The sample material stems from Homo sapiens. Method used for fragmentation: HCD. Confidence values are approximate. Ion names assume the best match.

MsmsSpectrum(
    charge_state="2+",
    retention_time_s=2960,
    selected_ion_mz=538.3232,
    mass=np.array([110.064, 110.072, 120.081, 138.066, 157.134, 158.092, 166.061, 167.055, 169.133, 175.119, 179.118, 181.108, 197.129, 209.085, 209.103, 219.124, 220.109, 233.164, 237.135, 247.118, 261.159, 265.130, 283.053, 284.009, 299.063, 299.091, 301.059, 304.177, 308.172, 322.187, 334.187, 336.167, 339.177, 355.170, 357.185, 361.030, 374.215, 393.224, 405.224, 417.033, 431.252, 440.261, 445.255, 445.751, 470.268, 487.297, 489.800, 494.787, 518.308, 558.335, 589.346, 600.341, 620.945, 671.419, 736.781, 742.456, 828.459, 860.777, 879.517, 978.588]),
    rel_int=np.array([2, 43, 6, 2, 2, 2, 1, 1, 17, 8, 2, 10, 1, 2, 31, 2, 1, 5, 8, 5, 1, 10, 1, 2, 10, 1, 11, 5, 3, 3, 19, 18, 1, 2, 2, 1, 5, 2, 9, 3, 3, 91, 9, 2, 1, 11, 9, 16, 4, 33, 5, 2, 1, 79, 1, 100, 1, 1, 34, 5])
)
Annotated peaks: 175.119 = y1; 374.215 = y3; 487.297 = y4; 558.335 = y5; 671.419 = y6; 742.456 = y7; 879.517 = y8; 440.261 = y8^2; 978.588 = y9; 489.800 = y9^2; 197.129 = b2; 334.187 = b3; 405.224 = b4; 518.308 = b5; 589.346 = b6; 158.092 = y1-NH3; 357.185 = y3-NH3; 470.268 = y4-NH3; 179.118 = b2-H2O; 169.133 = a2; 181.108 = internal HA-CO; 209.103 = internal HA; 237.135 = internal VH; 308.172 = internal VHA; 322.187 = internal HAL; 393.224 = internal HALA; 110.072 = Imm-H
Peptide call: PVHALAIQAR, probability 99%
Modified residues: none
Molecular formula: C48H82N16O12
Backbone bonds with an ion: 8 of 9
From protein: BolA-like protein 1 (BOLA1, Q9Y3E2)
Location: 100-109
Measured neutral mass: 1074.632 Da
Stretches of unproven order: Q8-A9